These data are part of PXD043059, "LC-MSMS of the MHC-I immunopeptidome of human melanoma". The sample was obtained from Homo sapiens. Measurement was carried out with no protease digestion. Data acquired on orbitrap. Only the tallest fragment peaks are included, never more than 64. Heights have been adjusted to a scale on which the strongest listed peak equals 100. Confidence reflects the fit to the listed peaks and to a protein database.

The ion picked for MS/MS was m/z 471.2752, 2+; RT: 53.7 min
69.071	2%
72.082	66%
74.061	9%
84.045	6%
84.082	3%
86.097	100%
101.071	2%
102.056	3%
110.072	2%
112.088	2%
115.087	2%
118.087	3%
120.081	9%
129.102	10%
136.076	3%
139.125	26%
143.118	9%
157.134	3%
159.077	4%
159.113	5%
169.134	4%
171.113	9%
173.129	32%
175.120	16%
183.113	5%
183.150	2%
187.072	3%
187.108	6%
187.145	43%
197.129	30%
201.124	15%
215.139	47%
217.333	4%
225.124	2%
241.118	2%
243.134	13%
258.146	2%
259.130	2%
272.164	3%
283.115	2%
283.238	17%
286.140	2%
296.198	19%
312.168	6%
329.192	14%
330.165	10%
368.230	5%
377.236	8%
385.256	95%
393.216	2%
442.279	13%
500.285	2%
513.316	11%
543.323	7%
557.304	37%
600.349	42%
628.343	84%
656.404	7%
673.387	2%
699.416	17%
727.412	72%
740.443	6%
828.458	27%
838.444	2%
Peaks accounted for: y1 +R = 175.120 | y3 +PL = 385.256 | y4 +D = 500.285 | y6 +AG = 628.343 | y7 +V = 727.412 | y8 +T = 828.458 | b2 +IT = 215.139 | y3-17 = 368.230 | b2-18 = 197.129 | b3-18 = 296.198 | a2 = 187.145 | internal VA-28 = 143.118 | internal VA = 171.113 | internal TV-28 = 173.129 | internal TV-18 = 183.113 | internal TV = 201.124 | imm. V = 72.082 | imm. T = 74.061 | imm. L/I = 86.097 | imm. R-17 = 112.088
Proposed peptides:
1) ITVAGDPLR: 99%
Theoretical neutral mass: 940.5342 Da | Matched intensity: 67% | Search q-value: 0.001 | Source protein: Gamma-secretase subunit APH-1A (APH1A, Q96BI3) | Neutral mass: 940.536 Da | Residues the ladder does not order: A4-G5, P7-L8